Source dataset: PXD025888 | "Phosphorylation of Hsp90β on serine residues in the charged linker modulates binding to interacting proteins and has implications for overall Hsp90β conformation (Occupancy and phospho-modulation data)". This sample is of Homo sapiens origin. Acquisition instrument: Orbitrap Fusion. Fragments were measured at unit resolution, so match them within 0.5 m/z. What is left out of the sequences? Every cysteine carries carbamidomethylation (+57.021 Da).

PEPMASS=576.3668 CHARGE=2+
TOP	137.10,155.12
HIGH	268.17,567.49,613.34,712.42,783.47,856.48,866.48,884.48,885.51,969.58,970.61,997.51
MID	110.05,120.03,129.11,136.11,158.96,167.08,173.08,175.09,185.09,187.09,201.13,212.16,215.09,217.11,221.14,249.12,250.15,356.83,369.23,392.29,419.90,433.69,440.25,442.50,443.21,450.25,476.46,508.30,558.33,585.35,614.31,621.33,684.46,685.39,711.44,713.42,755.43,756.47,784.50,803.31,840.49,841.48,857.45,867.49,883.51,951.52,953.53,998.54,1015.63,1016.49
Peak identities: y1+ 155.12, y2+ 268.17, y3+ 369.23, y4+ 440.25, b4+ 450.25, b5+ 613.34, b6+ 712.42, b6++ 356.83, b7+ 783.47, b7++ 392.29, b8+ 884.48, b9+ 997.51, y1-H2O+ 137.10, y2-H2O+ 250.15, b8-H2O+ 866.48, a5+ 585.35, a7+ 755.43, a8+ 856.48, a6+ or y6-H2O+ 684.46, precursor-H2O++ 567.49, imm Y 136.11, b5+ M+1 614.31, b6+ M+1 713.42, b7+ M+1 784.50, b8+ M+1 885.51, b9+ M+1 998.54
Top hit: R(+10)LLGYVATLK(+8)
How sure: 99%
Not ruled out: none
Mass error: -0.2 ppm | Matched intensity: 64% | Protein match: Cold shock domain-containing protein E1 (CSDE1, O75534) | Protein positions: 518-527 | Organism: Homo sapiens | Precursor neutral mass: 1150.719 Da | Stretches of unproven order: R1-G4